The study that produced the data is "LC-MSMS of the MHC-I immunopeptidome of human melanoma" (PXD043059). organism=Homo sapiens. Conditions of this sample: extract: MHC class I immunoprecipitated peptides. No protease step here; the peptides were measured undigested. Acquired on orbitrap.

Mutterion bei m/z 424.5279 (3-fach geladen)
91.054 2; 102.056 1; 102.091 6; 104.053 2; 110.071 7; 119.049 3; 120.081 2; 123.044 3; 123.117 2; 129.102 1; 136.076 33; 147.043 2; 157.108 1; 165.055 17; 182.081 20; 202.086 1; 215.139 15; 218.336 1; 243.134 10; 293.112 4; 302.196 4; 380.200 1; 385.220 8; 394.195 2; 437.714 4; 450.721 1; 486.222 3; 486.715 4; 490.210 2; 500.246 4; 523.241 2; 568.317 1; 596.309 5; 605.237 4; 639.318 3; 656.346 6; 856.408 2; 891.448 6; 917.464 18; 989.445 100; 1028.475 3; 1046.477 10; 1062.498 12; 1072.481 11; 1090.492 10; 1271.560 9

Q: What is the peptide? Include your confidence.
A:
  RLDDRMSDTY - 0.99

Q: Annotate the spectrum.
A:
ion	m/z
y1+ +Y	182.08
b3+ +RLD	385.22
b4+ +D	500.25
b5+ +R	656.35
b6++ +M	394.20
b7++ +S	437.71
b8+ +D	989.45
b9+ +T	1090.49
b5-NH3+	639.32
b7-H2O+	856.41
b8-H2O++	486.22
b8-NH3++	486.72
b9-H2O+	1072.48
a9+	1062.50
prec+	1271.56
int DRMS	490.21
imm. M	104.05
imm. Y	136.08

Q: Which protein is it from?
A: Voltage-gated potassium channel regulatory subunit KCNG3 (KCNG3, Q8TAE7), residues 115 to 124.

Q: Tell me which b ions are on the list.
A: b3, b4, b5, b6, b7, b8 and b9.

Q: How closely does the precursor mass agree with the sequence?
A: Since the calculated m/z is 424.5277, the error works out to +0.5 ppm.